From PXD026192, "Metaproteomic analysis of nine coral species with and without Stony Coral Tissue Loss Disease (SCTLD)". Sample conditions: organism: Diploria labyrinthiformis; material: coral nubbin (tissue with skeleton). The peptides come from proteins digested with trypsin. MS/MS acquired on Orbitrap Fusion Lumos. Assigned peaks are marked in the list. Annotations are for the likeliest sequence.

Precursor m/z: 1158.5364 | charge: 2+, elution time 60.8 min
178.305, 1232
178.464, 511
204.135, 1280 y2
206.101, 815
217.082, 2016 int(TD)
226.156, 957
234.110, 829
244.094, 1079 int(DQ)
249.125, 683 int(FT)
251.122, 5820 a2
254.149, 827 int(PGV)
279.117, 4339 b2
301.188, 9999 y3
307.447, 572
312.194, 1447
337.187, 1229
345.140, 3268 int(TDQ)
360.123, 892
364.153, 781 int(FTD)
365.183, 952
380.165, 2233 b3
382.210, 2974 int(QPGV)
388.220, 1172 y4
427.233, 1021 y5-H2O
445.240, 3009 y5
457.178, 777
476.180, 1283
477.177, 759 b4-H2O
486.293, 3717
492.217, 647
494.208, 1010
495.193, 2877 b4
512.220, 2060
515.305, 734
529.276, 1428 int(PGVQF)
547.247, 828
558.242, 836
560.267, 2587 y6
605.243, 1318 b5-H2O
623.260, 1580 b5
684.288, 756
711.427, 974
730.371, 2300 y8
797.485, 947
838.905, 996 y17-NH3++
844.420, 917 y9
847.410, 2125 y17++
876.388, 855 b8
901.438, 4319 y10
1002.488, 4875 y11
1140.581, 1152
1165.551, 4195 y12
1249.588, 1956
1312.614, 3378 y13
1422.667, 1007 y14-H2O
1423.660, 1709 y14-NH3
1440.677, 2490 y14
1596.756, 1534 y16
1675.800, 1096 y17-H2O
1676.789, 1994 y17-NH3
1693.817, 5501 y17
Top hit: MFTDQPGVQFYTGNGLDGSPGK [0.99]
Theoretical neutral mass: 2315.0528 Da | Precursor mass error: +2.3 ppm | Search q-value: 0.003 | Cleavage: one end was not made by the enzyme